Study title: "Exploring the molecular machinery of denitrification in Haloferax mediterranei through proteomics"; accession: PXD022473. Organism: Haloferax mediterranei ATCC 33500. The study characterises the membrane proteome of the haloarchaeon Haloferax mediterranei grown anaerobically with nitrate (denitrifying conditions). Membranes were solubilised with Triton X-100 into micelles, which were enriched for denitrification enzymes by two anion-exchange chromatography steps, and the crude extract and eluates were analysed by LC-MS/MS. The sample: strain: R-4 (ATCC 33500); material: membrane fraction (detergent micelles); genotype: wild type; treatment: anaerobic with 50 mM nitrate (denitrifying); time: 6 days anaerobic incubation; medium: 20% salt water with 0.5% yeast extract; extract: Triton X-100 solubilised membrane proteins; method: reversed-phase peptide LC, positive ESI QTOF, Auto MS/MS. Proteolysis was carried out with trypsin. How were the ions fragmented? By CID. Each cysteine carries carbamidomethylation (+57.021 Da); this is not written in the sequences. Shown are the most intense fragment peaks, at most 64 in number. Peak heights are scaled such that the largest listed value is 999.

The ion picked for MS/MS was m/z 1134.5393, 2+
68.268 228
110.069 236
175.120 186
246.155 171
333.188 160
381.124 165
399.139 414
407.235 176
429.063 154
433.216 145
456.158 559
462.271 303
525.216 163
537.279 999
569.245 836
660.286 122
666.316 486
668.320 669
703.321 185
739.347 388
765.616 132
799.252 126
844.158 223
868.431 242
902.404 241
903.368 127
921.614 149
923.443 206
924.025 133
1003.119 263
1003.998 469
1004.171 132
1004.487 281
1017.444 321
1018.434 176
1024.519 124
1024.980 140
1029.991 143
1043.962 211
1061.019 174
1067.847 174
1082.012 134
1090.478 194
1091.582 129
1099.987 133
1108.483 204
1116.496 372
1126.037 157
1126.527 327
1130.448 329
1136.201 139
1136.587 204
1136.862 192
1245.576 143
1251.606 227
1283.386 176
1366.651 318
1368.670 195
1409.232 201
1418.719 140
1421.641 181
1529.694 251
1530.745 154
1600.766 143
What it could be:
  TCHGIVAYDVQTGTVEGFSAR (prob. 0.99)
Chemical formula: C97H150N28O33S; Error: -0.0 ppm; Share of listed intensity explained: 53%; Cleavages seen: 16 of 20; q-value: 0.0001; From protein: succinate dehydrogenase (sdhA, I3R8D5); Position in protein: 168-188; Organism: Haloferax mediterranei; Observed mass: 2267.064 Da
Annotated peaks: {"imm H": 110.069, "y_1": 175.120, "y_2": 246.155, "y_3": 333.188, "b_3-H2O": 381.124, "b_3": 399.139, "internal HGIV": 407.235, "b_4": 456.158, "y_5": 537.279, "b_5": 569.245, "y_6": 666.316, "b_6": 668.320, "b_7": 739.347, "b_8": 902.404, "y_9": 923.443, "y_19^2": 1003.998, "b_9": 1017.444, "y_10": 1024.519, "b_10": 1116.496, "precursor-NH3^2": 1126.037, "y_12": 1251.606, "y_13": 1366.651, "y_14": 1529.694, "y_15": 1600.766}